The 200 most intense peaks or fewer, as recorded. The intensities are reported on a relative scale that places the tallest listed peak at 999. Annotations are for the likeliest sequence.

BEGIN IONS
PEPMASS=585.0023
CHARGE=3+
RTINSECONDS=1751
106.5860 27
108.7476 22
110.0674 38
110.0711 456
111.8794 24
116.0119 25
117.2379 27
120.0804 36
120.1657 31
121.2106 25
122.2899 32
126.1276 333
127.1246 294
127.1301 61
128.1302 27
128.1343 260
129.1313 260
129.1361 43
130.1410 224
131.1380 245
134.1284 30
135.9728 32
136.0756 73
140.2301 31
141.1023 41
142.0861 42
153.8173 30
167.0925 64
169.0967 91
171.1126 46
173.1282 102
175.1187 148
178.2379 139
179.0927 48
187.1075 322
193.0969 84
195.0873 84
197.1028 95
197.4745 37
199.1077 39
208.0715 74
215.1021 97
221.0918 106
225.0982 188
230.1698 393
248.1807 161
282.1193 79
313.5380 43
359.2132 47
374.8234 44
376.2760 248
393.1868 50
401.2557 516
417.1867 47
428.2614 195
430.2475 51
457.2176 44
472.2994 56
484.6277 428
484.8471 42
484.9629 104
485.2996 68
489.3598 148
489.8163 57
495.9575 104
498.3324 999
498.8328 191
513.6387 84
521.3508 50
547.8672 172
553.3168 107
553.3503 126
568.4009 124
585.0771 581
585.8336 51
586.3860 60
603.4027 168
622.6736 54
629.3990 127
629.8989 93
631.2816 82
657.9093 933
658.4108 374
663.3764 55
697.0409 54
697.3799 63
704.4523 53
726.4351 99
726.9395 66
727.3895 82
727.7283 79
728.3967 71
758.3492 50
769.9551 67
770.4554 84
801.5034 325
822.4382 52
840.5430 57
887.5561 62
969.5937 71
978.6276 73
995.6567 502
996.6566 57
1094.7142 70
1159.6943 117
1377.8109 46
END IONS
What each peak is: 110.0711 H immonium, 126.1276 tag reporter, 127.1246 tag reporter, 127.1301 tag reporter, 128.1302 tag reporter, 128.1343 tag reporter, 129.1313 tag reporter, 129.1361 tag reporter, 130.1410 tag reporter, 131.1380 tag reporter, 136.0756 Y immonium, 167.0925 HG-CO internal, 175.1187 y1+, 187.1075 a2+, 193.0969 GY-CO internal, 195.0873 HG internal, 197.1028 SH-CO internal, 215.1021 b2+, 221.0918 GY internal, 225.0982 SH internal, 230.1698 tag ion, 282.1193 SHG internal, 428.2614 y4+, 457.2176 HGYV internal, 484.6277 y11+++, 484.9629 y11+++ isotope, 485.2996 y11+++ 2nd isotope, 489.8163 y7-NH3++, 498.3324 y7++, 498.8328 y7++ isotope, 513.6387 y12+++, 547.8672 y8++, 568.4009 PIK(tmt) internal, 629.3990 y9++, 629.8989 y9++ isotope, 657.9093 y10++, 658.4108 y10++ isotope, 663.3764 b10++, 726.4351 y11++, 726.9395 y11++ isotope, 758.3492 b7+, 769.9551 y12++, 770.4554 y12++ isotope, 978.6276 y7-NH3+, 995.6567 y7+, 996.6566 y7+ isotope
Sequence: DVSHGYVPIK(tmt)PGVR
Assignment confidence: high, 99%
Calculated mass: 1751.9885 Da
Precursor error: -2.0 ppm
Observed mass: 1751.985 Da

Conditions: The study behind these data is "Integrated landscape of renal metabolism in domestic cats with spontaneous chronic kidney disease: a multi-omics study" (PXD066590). Species: Felis catus. Recorded for this sample: material: kidney medulla. The peptides result from digestion with trypsin. Spectra were acquired on Orbitrap Fusion Lumos.